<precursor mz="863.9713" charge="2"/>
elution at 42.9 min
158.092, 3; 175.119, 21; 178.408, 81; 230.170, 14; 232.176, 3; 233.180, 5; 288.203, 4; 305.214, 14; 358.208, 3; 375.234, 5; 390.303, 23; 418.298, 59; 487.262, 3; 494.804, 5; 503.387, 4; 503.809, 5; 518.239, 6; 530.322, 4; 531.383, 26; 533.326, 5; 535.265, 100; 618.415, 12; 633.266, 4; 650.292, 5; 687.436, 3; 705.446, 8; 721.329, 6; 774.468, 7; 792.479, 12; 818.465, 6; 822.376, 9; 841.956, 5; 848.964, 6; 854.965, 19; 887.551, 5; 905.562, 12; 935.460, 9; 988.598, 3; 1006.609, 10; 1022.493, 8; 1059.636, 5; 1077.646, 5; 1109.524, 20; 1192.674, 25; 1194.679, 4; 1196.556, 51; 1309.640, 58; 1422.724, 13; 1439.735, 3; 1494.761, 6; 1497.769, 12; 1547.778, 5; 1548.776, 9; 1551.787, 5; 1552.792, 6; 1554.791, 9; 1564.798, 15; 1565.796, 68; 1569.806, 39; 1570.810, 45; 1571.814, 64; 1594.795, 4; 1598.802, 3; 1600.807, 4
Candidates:
1. [TMTpro]-LLSSSLTADC[Carbamidomethyl]SLR, almost certain
Monoisotopic mass: 1725.9256 Da
Intensity explained: 56%
Bond coverage: 12 of 12
Protein match: N-alpha-acetyltransferase 30 (NAA30, Q147X3)
Taxon: Homo sapiens
Order taken from the database: none
Assignments: y4+ at 535.265, b1+ at 418.298, y12+ at 1309.640, y11+ at 1196.556, b2+ at 531.383, b9+ at 1192.674, a1+ at 390.303, y1+ at 175.119, y10+ at 1109.524, prec-H2O++ at 854.965, whole tag at 305.214, b5+ at 792.479, b3+ at 618.415, b6+ at 905.562, b7+ at 1006.609, y8+ at 935.460, y7+ at 822.376, b4+ at 705.446, y9+ at 1022.493, b5-H2O+ at 774.468, y6+ at 721.329, y4-NH3+ at 518.239, y5+ at 650.292, b6-H2O+ at 887.551, b8-H2O+ at 1059.636, b8+ at 1077.646, y3+ at 375.234, y2+ at 288.203, y5-NH3+ at 633.266, a2+ at 503.387, y1-NH3+ at 158.092, b7-H2O+ at 988.598, b4-H2O+ at 687.436, y3-NH3+ at 358.208, b11+ at 1439.735

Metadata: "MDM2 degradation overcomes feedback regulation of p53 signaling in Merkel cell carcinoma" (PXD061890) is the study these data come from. Source species: Homo sapiens. The study tests whether degrading MDM2 (KTX-049, KT-253) activates p53 more potently than inhibiting it (DS-3032) in Merkel cell carcinoma. In this dataset, virus-positive MCC cell lines MKL-1 and WaGa were treated in triplicate with DMSO, KTX-049 or DS-3032 for 1 or 24 h. Their proteomes were profiled by TMT multiplexing, with each run being one fraction of a cell-line plex. Proteolysis: trypsin. Fragmentation: HCD; instrument: Orbitrap Fusion Lumos.